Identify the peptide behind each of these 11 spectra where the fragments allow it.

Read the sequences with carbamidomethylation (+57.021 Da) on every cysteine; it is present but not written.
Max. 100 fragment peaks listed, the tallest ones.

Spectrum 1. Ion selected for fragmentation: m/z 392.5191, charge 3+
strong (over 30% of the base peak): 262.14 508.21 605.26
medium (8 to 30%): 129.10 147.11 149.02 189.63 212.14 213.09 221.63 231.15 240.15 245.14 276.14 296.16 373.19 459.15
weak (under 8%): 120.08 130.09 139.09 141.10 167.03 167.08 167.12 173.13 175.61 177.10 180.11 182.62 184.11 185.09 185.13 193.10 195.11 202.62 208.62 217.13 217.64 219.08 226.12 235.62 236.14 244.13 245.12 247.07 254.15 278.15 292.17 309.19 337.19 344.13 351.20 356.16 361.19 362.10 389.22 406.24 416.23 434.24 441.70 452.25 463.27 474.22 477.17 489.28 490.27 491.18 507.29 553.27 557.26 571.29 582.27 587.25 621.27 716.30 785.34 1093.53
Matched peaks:
- y1-H2O, 129.10
- y1-NH3, 130.09
- y1, 147.11
- internal-PP-CO, 167.12
- internal-PD-CO, 185.09
- internal-PP, 195.11
- b2-CH4SO, 212.14
- internal-PD, 213.09
- internal-DM-CO, 219.08
- b4(2+), 235.62
- y2-H2O, 244.13
- y2-NH3, 245.12
- internal-DM, 247.07
- y2, 262.14
- b2, 276.14
- internal-PPT-H2O, 278.15
- internal-PPT, 296.16
- b3-CH4SO, 309.19
- internal-PDM, 344.13
- b3-NH3, 356.16
- internal-DMD, 362.10
- b3, 373.19
- b4-CH4SO, 406.24
- y8-H2O(2+), 441.70
- internal-PDMD, 459.15
- y4-NH3, 491.18
- y4, 508.21
- b5, 571.29
- y5-H2O, 587.25
- y5, 605.26
- y7-H2O, 785.34
Best candidate: M(ox)KPPTPDMDK
Conf.: firm, 99%

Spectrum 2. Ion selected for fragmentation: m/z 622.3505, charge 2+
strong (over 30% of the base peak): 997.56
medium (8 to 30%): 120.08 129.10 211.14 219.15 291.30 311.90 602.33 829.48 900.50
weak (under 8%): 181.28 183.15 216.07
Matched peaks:
- imm. F, 120.08
- a2, 219.15
- y4, 602.33
- y6, 829.48
- y7, 900.50
- y8, 997.56
Best candidate: VFPANLQWLR
Conf.: good, 90%

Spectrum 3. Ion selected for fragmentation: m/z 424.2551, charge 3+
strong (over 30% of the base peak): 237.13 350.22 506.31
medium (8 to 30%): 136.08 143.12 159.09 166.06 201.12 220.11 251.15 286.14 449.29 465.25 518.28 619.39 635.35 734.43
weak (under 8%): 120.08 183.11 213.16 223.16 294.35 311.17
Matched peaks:
- imm. F, 120.08
- y3(2+), 183.11
- y2-NH3, 201.12
- internal-LV, 213.16
- internal-HL-CO, 223.16
- b2, 237.13
- internal-HL, 251.15
- b3, 350.22
Best candidate: VHLKLVSEFAK
Conf.: good, 90%

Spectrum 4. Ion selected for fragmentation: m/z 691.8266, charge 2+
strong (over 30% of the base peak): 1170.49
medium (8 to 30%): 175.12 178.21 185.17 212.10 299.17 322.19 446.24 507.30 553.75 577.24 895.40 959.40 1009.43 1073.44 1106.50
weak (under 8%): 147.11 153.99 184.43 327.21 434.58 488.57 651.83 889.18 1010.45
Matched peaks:
- y1, 175.12
- a2, 185.17
- internal-PN, 212.10
- y2, 322.19
- y9-NH3(2+), 577.24
- y7-CH4SO, 895.40
- y7, 959.40
- y8, 1073.44
- y9-CH4SO, 1106.50
- y9, 1170.49
Best candidate: LVPNETM(ox)MEFR
Conf.: tentative, 55%
Competing matches: LVPNETMM(ox)EFR [tentative, 45%]
Same sequence; the site is what is uncertain.

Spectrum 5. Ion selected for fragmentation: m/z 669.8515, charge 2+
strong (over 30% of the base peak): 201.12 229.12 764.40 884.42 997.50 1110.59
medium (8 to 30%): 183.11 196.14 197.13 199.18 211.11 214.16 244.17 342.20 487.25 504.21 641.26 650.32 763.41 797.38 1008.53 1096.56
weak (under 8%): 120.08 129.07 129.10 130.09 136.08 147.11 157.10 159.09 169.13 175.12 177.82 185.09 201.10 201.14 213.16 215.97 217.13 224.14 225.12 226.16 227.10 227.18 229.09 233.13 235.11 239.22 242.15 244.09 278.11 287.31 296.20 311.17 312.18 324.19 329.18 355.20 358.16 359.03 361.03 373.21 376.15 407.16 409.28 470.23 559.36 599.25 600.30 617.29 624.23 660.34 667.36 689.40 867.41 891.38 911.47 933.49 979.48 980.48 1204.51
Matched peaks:
- imm. F, 120.08
- y1-H2O, 129.10
- y1-NH3, 130.09
- imm. Y, 136.08
- y1, 147.11
- internal-LI-CO, 199.18
- a2, 201.12
- b2-H2O, 211.11
- internal-VL, 213.16
- y2-H2O, 226.16
- internal-EP, 227.10
- internal-LI, 227.18
- b2, 229.12
- internal-SF, 235.11
- internal-NE, 244.09
- y2, 244.17
- internal-YN, 278.11
- b3-H2O, 324.19
- b3, 342.20
- y3-H2O, 355.20
- y3, 373.21
- internal-YNE, 407.16
- y4, 487.25
- internal-YNEP, 504.21
- y5, 650.32
- y6, 797.38
- y7, 884.42
- y8-H2O, 979.48
- y8-NH3, 980.48
- y8, 997.50
- y9, 1110.59
Best candidate: EVLISFYNEPK
Conf.: firm, 99%

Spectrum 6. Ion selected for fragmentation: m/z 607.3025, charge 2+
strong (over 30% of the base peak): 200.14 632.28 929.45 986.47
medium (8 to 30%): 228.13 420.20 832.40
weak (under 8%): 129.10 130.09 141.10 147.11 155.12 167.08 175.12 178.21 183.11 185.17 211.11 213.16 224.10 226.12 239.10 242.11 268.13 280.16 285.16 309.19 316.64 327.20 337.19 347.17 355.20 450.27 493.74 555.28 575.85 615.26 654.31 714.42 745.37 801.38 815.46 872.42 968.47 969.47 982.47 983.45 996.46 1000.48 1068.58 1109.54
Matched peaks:
- y1, 175.12
- a2, 200.14
- b2-NH3, 211.11
- internal-GPS-H2O, 224.10
- b2, 228.13
- internal-GPS, 242.11
- b3-NH3, 268.13
- b3, 285.16
- y5(2+), 316.64
- internal-IGPS, 355.20
- y3, 420.20
- y9(2+), 493.74
- y5-NH3, 615.26
- y5, 632.28
- y6, 745.37
- y7, 832.40
- y8, 929.45
- y9-H2O, 968.47
- y9, 986.47
Best candidate: NIGPSIPDNMR
Conf.: firm, 99%

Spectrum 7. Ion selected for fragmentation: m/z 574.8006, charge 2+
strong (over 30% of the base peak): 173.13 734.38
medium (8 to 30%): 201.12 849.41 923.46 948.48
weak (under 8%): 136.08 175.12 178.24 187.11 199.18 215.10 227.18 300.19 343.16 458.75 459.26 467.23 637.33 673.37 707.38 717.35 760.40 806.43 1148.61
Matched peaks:
- imm. Y, 136.08
- a2, 173.13
- y1, 175.12
- internal-VD-CO, 187.11
- b2, 201.12
- internal-VD, 215.10
- b3, 300.19
- y3, 467.23
- y5, 637.33
- y6-NH3, 717.35
- y6, 734.38
- y7, 849.41
- y8, 948.48
Best candidate: SIVDPGIYER
Conf.: firm, 99%

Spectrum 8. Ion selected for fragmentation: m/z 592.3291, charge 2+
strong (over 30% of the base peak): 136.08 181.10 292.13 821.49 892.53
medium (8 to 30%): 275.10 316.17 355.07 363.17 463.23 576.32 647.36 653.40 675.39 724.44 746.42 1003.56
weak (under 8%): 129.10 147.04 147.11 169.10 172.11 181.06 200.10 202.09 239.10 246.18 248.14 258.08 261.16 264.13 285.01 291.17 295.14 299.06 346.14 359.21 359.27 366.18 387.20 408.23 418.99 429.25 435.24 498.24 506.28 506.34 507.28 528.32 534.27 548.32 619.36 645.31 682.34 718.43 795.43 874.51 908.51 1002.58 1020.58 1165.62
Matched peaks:
- y1-H2O, 129.10
- imm. Y, 136.08
- y1, 147.11
- internal-AP, 169.10
- internal-QA-CO, 172.11
- internal-QA, 200.10
- y2, 246.18
- internal-FL, 261.16
- a2, 264.13
- b2-NH3, 275.10
- b2, 292.13
- internal-FF, 295.14
- internal-PAF, 316.17
- b3-NH3, 346.14
- y3, 359.27
- b3, 363.17
- internal-AFF, 366.18
- internal-APAF, 387.20
- internal-FFL, 408.23
- internal-PAFF, 463.23
- internal-PAFFL, 576.32
- y5, 653.40
- internal-PAFFLV, 675.39
- y6, 724.44
- y7, 821.49
- y8, 892.53
- y9-NH3, 1003.56
- y9, 1020.58
Best candidate: YQAPAFFLVK
Conf.: firm, 99%

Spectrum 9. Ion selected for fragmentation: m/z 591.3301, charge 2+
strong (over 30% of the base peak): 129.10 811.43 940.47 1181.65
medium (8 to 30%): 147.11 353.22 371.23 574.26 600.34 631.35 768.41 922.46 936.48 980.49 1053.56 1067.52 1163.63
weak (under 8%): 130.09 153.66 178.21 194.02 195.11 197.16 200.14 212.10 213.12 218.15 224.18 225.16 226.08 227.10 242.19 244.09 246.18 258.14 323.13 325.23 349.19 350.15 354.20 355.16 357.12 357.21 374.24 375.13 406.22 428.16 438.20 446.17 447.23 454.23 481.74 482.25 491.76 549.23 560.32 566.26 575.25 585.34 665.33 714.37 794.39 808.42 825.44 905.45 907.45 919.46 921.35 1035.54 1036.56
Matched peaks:
- y1-H2O, 129.10
- y1-NH3, 130.09
- y1, 147.11
- internal-PN, 212.10
- b2-H2O, 224.18
- b2-NH3, 225.16
- internal-EP, 227.10
- b2, 242.19
- y2, 246.18
- b3-H2O, 353.22
- b3-NH3, 354.20
- internal-PEQ, 355.16
- y3-NH3, 357.21
- b3, 371.23
- y3, 374.24
- y7(2+), 406.22
- internal-LEPN, 454.23
- y5, 600.34
- internal-PNPEQV, 665.33
- y6, 714.37
- b7, 808.42
- y7, 811.43
- b8-NH3, 919.46
- y8-H2O, 922.46
- b8, 936.48
- y8, 940.47
- b9, 1035.54
- y9, 1053.56
- precursor, 1181.65
Best candidate: KLEPNPEQVK
Conf.: firm, 99%

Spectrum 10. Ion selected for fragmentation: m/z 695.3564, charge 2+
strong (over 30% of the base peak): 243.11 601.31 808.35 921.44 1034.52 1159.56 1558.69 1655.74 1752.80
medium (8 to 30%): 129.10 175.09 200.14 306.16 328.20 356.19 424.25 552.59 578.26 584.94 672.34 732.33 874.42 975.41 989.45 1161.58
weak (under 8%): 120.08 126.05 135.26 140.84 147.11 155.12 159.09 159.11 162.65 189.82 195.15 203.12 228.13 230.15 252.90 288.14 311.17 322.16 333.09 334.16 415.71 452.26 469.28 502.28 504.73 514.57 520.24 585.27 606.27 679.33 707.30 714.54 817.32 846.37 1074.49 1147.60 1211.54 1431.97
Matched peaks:
- y1-H2O, 129.10
- y1, 147.11
- b3, 243.11
- a4, 328.20
- internal-CGD, 333.09
- b4, 356.19
- b5-NH3, 452.26
- b5, 469.28
- y5, 578.26
- y6, 707.30
- y7, 808.35
- y8, 921.44
- y9, 1034.52
- y10, 1147.60
Best candidate: GANILLTECGDVK
Conf.: firm, 99%

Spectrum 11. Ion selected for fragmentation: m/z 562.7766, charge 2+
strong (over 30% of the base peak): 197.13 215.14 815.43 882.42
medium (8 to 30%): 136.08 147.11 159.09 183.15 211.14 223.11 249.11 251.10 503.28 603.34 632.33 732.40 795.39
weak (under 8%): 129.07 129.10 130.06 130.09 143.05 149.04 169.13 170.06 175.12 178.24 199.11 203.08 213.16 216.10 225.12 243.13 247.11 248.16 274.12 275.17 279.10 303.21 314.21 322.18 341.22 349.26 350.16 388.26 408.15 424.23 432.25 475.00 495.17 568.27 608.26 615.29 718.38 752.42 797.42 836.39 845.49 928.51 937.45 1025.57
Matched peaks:
- y1-H2O, 129.10
- y1-NH3, 130.09
- imm. Y, 136.08
- y1, 147.11
- a2, 215.14
- b2-H2O, 225.12
- b2, 243.13
- y2, 275.17
- y3, 388.26
- internal-SYED, 495.17
- y4, 503.28
- y5-NH3, 615.29
- y5, 632.33
- y6, 795.39
- y7, 882.42
Best candidate: EISYEDLQK
Conf.: firm, 99%

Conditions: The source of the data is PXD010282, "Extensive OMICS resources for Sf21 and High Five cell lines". Species listed for the study: Spodoptera frugiperda and Trichoplusia ni. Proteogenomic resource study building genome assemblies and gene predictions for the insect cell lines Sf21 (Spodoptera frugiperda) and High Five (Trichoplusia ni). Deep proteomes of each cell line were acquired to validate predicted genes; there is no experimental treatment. The proteins had been digested by trypsin. Fragment peaks have been charge-reduced to 1+ wherever their charge could be determined.